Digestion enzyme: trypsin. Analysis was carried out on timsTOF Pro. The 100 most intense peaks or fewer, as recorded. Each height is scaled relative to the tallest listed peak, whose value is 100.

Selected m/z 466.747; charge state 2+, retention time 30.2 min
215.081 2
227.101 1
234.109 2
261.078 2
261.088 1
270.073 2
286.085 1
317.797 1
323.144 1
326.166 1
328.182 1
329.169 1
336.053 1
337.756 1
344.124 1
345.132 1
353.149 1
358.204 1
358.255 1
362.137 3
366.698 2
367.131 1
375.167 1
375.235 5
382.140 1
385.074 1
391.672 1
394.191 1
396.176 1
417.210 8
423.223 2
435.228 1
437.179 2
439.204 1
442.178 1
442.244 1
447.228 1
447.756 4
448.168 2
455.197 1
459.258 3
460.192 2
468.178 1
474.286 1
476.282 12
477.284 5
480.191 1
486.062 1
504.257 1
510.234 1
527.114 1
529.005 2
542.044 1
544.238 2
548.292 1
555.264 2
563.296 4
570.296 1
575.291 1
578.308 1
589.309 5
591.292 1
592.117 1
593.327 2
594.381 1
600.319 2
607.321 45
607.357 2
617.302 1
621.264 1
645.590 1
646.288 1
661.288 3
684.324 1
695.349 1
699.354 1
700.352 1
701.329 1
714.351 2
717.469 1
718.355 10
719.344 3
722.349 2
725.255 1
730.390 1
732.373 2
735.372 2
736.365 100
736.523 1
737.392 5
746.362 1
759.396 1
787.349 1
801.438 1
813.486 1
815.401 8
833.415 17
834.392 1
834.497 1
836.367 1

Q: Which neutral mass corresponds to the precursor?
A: Take the m/z, subtract 1.00728, multiply what remains by 2, and you get 931.479 Da.

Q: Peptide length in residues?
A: 8 residues long.

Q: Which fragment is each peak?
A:
* 375.235 = y3+ +LSR
* 476.282 = y4+ +T
* 607.321 = y5+ +M
* 736.365 = y6+ +E
* 833.415 = y7+ +P
* 417.210 = y7++
* 326.166 = b3+ +VPE
* 358.204 = y3-NH3+
* 459.258 = y4-NH3+
* 589.309 = y5-H2O+
* 718.355 = y6-H2O+
* 719.344 = y6-NH3+
* 815.401 = y7-H2O+
* 439.204 = b4-H2O+
* 227.101 = int. PE
* 261.088 = int. EM
* 344.124 = int. EMT-H2O
* 362.137 = int. EMT
* 477.284 = y4+ iso1

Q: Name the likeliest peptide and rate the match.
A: VPEMTLSR - 99%

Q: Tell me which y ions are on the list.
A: y3, y4, y5, y6 and y7.

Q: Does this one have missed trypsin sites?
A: No, none.

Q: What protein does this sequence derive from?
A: Vitellogenin-like (LOC113039913, A0A6P6J7D4, Carassius auratus), residues 1312 to 1319; the same sequence is also encoded elsewhere (other genes: 11).

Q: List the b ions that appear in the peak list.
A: b3.